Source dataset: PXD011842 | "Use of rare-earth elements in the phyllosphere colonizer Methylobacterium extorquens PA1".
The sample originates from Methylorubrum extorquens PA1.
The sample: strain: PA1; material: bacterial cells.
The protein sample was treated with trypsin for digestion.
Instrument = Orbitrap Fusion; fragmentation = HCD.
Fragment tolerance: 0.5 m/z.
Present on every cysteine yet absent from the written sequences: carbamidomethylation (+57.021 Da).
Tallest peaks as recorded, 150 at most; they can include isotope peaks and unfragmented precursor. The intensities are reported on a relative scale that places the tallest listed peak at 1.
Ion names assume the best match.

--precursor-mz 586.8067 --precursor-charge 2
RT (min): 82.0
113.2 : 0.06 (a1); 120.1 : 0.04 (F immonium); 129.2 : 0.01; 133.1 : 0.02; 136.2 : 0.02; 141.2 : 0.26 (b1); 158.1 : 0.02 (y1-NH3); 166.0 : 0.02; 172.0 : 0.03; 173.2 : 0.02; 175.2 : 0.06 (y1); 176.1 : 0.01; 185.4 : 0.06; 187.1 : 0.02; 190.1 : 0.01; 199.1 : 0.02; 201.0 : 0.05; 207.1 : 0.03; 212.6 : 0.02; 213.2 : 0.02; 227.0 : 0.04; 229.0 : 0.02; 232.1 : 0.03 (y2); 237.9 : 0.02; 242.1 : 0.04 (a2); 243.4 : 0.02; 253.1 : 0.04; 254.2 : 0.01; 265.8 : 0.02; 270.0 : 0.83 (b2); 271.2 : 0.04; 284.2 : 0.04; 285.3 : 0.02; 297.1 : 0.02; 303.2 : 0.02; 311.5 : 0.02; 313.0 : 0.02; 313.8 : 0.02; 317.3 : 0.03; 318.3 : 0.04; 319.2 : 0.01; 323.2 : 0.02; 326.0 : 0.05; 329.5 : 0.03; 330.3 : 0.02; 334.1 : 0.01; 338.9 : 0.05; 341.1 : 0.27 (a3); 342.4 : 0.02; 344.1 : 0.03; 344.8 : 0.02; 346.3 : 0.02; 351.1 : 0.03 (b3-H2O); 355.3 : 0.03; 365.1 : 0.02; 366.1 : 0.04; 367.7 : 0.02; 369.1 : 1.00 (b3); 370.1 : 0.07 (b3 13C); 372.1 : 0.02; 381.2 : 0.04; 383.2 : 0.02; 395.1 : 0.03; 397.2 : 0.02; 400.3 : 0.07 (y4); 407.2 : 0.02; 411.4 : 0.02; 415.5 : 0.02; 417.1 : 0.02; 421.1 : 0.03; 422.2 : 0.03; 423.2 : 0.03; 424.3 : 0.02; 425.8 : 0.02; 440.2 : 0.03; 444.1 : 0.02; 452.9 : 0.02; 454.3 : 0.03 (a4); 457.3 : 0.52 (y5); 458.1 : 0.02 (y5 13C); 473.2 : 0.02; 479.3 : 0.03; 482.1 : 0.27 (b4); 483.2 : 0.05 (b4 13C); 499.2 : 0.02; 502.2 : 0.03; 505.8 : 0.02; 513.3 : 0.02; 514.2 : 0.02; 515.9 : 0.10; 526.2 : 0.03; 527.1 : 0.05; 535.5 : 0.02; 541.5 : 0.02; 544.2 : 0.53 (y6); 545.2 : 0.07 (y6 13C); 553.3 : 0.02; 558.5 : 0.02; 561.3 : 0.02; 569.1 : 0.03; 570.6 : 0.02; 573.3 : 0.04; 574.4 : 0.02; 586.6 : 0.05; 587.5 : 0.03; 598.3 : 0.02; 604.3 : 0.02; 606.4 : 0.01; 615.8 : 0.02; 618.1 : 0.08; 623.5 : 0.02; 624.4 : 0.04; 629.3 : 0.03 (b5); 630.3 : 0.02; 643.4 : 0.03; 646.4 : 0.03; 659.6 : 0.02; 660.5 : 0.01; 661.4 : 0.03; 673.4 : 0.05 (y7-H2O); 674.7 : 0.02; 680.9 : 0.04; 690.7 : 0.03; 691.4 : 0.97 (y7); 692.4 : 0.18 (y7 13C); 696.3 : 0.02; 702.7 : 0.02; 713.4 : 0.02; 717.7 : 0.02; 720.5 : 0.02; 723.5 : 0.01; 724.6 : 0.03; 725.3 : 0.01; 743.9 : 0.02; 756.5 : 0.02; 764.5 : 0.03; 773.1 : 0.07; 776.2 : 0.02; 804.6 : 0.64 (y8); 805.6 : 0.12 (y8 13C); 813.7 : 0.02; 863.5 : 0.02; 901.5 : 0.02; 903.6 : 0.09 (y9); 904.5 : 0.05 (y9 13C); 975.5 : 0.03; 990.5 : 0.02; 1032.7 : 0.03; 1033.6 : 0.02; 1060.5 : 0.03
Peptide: [Carbamyl]-PEVIFSGPAGR
Reliability: 0.90
Precursor mass error: +0.2 ppm | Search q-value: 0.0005 | Residues the ladder does not order: P8-A9